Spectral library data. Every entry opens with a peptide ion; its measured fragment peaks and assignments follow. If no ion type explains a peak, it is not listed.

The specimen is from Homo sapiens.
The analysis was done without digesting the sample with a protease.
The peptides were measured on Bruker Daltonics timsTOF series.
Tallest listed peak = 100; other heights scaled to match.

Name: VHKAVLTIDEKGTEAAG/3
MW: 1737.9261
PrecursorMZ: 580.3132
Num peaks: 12
366.224 10 b7-H2O++
535.326 8 b5+
648.411 10 b6+
732.423 15 b7-NH3+
749.459 31 b7+
761.413 33 b14++
762.366 8 y8+
877.377 45 y9+
1091.521 5 y11+
1106.606 6 b10+
1502.789 11 y15+
1592.857 100 b15+
Estimated confidence: very high

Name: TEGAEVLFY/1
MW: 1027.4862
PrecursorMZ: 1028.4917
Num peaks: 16
288.115 24 b3+
357.172 15 int GAEV
360.229 6 int VLF
387.152 22 int EGAE
460.201 10 a5+
470.178 36 b5-H2O+
488.194 58 b5+
559.271 56 a6+
569.252 82 b6-H2O+
587.261 98 b6+
672.351 50 a7+
682.334 74 b7-H2O+
700.344 100 b7+
819.420 10 a8+
829.405 26 b8-H2O+
847.411 29 b8+
Estimated confidence: very high